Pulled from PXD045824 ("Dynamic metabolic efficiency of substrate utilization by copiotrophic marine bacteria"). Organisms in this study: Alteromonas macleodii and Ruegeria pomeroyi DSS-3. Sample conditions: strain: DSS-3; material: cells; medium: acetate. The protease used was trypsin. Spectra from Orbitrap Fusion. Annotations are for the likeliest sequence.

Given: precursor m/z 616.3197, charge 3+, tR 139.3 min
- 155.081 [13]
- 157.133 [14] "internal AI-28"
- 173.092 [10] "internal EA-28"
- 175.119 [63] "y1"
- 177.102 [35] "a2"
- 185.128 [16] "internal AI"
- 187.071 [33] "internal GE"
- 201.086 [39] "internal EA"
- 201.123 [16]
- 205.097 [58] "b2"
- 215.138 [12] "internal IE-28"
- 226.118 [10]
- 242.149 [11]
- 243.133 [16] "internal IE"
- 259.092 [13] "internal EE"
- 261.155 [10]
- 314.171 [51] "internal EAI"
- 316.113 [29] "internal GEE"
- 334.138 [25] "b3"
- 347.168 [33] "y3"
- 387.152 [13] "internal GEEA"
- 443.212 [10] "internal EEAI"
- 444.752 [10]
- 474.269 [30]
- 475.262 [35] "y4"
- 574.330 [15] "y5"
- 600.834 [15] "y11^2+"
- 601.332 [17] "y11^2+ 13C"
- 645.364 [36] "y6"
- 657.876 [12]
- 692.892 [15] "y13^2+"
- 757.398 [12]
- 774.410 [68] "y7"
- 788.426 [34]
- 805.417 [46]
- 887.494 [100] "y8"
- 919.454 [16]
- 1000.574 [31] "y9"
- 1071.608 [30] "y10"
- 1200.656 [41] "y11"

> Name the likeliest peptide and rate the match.
FGEEAIEAIIEAVKGDR (99%)

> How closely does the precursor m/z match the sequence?
Against the calculated m/z of 616.3230, the error is -5.4 ppm.

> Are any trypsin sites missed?
n = 1; after K14.